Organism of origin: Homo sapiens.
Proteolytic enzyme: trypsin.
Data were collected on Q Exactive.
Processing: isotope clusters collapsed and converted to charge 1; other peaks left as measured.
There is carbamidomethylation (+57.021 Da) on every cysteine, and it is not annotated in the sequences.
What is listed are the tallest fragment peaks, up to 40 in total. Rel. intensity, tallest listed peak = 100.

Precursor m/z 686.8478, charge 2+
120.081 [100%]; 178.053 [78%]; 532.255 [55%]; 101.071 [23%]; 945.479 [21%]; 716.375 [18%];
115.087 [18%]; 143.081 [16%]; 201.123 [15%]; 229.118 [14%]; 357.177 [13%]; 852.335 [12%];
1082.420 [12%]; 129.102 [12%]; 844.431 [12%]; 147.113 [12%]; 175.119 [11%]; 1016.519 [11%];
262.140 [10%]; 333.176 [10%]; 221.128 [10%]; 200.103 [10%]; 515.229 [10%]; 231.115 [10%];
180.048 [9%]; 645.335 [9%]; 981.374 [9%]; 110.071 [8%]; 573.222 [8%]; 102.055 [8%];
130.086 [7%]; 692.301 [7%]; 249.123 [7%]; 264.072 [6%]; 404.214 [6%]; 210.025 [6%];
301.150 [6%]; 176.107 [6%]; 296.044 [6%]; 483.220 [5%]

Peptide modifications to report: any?
No modification to report.

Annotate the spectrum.
ion	m/z
y1	175.119
y4	532.255
y5	645.335
y6	716.375
y7	844.431
y8	945.479
y9	1016.519
b2	229.118
b3	357.177
y4-NH3	515.229
a2	201.123
internal QAT	301.150
immonium Q	101.071
immonium E	102.055

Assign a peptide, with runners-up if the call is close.
VEQATQAIPMER, probability 0.99

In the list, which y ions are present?
y1, y4, y5, y6, y7, y8 and y9.